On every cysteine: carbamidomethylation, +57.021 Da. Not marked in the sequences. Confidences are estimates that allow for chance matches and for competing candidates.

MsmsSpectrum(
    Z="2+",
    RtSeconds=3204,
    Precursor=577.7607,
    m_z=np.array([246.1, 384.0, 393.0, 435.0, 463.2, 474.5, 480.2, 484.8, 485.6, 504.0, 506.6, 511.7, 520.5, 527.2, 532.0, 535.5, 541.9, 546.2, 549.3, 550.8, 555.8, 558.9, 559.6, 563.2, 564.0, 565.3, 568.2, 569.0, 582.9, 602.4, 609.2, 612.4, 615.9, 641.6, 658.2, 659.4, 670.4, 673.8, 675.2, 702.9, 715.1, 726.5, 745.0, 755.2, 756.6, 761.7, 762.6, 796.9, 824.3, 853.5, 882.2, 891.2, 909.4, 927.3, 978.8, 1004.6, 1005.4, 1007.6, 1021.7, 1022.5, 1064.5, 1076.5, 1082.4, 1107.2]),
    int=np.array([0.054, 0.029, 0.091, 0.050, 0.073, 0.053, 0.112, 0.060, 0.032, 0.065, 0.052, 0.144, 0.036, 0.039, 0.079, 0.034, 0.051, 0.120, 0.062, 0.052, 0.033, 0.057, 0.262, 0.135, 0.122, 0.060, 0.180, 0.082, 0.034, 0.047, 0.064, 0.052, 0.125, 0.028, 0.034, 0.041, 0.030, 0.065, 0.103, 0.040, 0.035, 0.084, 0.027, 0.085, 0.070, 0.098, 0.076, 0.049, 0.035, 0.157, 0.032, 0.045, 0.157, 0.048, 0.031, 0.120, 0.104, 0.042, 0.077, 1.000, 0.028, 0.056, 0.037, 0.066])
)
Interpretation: GGLGNM(ox)ESFIN
ID confidence: confident, 99%
Competing matches: none in contention
PTMs: oxidation on M6
Elemental formula: C48H75N13O18S
Error: -0.5 ppm
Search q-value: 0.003
Protein's organism: Nephila pilipes
Precursor neutral mass: 1153.507 Da
Residues whose order the peaks leave open: G1-L3, G4-M6
Peak annotations: b10 (1022.5), b9 (909.4), b6 (546.2), y4 (480.2), b7 (675.2), y3 (393.0), parent-H2O²⁺ (569.0), y4-NH3 (463.2), y5 (609.2), y2 (246.1), y8 (927.3), b7-NH3 (658.2)

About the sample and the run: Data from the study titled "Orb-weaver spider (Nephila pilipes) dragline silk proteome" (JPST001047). In terms of species, the sample is from Nephila pilipes. The sample: material: dragline silk. enzyme=trypsin. The peptides were measured on LTQ Orbitrap. MS2 resolution: low (0.5 m/z tolerance).